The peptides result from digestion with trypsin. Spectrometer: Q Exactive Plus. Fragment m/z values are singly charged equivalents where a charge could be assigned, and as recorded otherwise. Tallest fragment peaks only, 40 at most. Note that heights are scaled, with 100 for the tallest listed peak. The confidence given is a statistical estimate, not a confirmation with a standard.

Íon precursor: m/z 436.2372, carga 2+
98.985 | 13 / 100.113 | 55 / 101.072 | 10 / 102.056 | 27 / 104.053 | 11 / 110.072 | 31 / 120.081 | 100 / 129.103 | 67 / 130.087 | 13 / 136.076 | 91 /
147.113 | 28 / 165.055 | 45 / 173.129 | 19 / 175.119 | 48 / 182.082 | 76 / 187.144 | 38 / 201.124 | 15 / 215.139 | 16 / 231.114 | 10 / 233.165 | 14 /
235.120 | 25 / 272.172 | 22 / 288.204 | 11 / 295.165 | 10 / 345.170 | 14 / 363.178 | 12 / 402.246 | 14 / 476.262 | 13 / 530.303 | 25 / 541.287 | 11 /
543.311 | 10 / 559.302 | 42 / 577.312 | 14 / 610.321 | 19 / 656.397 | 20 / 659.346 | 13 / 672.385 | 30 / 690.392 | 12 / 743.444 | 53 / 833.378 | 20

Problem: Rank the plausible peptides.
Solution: HPQITLY (99%)

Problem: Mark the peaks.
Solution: 182.082 (y1) | 295.165 (y2) | 235.120 (b2) | 363.178 (b3) | 476.262 (b4) | 577.312 (b5) | 690.392 (b6) | 345.170 (b3-H2O) | 559.302 (b5-H2O) | 672.385 (b6-H2O) | 101.072 (imm Q) | 110.072 (imm H) | 136.076 (imm Y)

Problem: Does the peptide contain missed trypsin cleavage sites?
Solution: No site was missed.

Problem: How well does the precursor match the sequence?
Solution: Error -0.1 ppm vs. calculated m/z 436.2373.